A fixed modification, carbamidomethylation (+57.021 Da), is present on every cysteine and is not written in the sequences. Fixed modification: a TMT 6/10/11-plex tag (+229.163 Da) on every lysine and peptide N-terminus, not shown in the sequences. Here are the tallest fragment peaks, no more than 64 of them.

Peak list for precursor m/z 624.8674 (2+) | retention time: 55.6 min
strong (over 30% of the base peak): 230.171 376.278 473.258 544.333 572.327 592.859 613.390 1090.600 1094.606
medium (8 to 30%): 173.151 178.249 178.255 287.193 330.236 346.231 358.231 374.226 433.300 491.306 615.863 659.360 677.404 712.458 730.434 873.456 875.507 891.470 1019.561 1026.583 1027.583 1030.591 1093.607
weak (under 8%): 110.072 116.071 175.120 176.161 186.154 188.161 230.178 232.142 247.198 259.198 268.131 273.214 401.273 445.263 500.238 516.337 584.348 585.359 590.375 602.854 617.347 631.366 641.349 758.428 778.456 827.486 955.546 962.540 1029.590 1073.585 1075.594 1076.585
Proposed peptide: GSPTSVN(+0.98)K
Chance of being right: 99%
Alternative assignments: none in contention
PTMs: deamidation on N7
Precursor mass error: +6.0 ppm
Matched intensity: 52%
Source protein: Electron transfer flavoprotein small subunit (Dhaf_2776, B8FX81)
Protein positions: 223-230
Residues the ladder does not order: none
Annotation: intact tag (230.17), a1 (259.20), b1 (287.19), a2 (346.23), b2 (374.23), y1 (376.28), y7-NH3++ (473.26), y2 (491.31), int(PTSVN(+0.98)) (500.24), a4 (544.33), b4 (572.33), y3 (590.38), prec-H2O++ (615.86), a5 (631.37), b5-H2O (641.35), b5 (659.36), y4 (677.40), a6 (730.43), b6 (758.43), y5 (778.46), b7 (873.46), y6 (875.51), y7 (962.54)

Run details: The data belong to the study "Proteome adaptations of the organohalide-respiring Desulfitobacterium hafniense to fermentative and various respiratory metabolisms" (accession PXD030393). The biological source of the sample is Desulfitobacterium hafniense DCB-2. The protease here was trypsin. For these measurements the instrument was Orbitrap Fusion Lumos and fragmentation was done by HCD.